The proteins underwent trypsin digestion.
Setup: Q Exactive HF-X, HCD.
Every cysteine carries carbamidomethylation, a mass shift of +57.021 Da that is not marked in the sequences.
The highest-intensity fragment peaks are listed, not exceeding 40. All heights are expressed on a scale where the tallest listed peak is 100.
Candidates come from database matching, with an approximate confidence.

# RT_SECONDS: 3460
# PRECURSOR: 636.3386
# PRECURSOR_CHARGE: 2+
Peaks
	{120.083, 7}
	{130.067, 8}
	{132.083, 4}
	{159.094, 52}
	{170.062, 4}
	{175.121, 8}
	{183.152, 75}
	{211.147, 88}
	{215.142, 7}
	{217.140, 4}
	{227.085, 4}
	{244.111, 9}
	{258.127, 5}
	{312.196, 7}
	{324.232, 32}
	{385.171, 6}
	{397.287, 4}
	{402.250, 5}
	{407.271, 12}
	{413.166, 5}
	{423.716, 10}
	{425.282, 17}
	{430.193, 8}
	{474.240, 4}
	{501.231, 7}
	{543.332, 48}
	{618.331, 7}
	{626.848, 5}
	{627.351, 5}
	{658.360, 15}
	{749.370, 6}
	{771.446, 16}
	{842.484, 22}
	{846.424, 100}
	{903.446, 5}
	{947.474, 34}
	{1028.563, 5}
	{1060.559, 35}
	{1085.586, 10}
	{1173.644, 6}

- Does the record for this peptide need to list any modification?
  No, nothing to report.

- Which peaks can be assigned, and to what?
  175.121 y1; 543.332 y5; 658.360 y6; 771.446 y7; 842.484 y8; 1028.563 y9; 1085.586 y10; 244.111 b2; 430.193 b3; 501.231 b4; 159.094 imm. W

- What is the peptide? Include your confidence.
  WGWAIDPTGLR (prob. 99%)

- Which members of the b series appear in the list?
  b2, b3 and b4.